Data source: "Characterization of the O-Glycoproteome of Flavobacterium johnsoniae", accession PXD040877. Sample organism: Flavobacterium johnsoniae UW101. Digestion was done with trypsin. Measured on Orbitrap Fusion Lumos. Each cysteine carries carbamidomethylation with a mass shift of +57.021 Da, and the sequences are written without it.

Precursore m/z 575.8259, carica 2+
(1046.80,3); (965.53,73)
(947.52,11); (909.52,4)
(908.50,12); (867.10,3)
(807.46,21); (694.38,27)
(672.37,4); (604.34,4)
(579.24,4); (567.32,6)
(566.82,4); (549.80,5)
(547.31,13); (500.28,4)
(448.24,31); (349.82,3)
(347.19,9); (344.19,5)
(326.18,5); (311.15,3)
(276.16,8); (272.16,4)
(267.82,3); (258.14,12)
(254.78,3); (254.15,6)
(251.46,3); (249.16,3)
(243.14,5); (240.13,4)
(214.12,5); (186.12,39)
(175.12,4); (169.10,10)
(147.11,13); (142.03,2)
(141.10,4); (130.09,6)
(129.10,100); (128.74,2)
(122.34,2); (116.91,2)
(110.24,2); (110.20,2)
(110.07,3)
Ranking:
1) GKGTLFVTAEK | 99%
Modifications: none | Calculated monoisotopic mass: 1149.6394 Da | Error: -1.8 ppm | Intensity explained: 84% | Cleavages seen: 9 of 10 | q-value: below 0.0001 | From protein: Cytochrome oxidase complex assembly protein 1 (Fjoh_2329, A5FHF8) | Organism: Flavobacterium johnsoniae
Fragment annotation: {"y1-H2O": 129.10, "y9": 965.53, "b2": 186.12, "y4": 448.24, "y6": 694.38, "y7": 807.46, "y5": 547.31, "y1": 147.11, "y2-H2O": 258.14, "y8": 908.50, "y9-H2O": 947.52, "b2-NH3": 169.10, "y3": 347.19, "y2": 276.16, "int. GTL-H2O": 254.15, "y1-NH3": 130.09, "precursor-NH3(2+)": 567.32, "b4": 344.19, "b4-H2O": 326.18, "b3": 243.14, "b6": 604.34, "precursor-H2O(2+)": 566.82, "int. GTL": 272.16}